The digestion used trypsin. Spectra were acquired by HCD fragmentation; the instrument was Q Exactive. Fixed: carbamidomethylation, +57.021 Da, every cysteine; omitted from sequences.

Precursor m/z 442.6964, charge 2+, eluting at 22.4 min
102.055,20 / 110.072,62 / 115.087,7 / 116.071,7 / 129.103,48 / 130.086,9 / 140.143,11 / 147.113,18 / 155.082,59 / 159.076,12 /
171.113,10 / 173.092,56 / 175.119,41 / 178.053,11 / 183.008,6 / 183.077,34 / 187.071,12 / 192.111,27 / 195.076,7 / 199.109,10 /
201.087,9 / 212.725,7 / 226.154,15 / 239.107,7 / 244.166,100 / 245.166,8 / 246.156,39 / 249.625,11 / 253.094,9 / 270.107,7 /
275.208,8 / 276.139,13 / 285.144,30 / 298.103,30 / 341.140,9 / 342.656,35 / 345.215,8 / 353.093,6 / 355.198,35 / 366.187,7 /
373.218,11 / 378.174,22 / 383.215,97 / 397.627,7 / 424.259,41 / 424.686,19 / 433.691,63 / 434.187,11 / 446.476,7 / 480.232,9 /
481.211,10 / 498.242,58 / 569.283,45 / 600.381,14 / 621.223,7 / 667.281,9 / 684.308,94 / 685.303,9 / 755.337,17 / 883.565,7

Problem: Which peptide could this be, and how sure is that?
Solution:
1. EADADHAR 99%

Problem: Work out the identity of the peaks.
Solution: a1 at 102.055; Imm-H at 110.072; AD-CO internal at 159.076; a2 at 173.092; y1 at 175.119; b2-H2O at 183.077; AD internal at 187.071; b2 at 201.087; y2 at 246.156; y4^2 at 249.625; DH internal at 253.094; y5-H2O^2 at 276.139; y5^2 at 285.144; b3-H2O at 298.103; y6^2 at 342.656; y3-NH3 at 366.187; y7^2 at 378.174; y3 at 383.215; parent-H2O^2 at 433.691; parent-NH3^2 at 434.187; y4-H2O at 480.232; y4-NH3 at 481.211; y4 at 498.242; y5 at 569.283; b6-H2O at 621.223; y6-NH3 at 667.281; y6 at 684.308; y7 at 755.337

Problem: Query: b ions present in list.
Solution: b2.

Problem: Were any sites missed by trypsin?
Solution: Missed cleavages: none.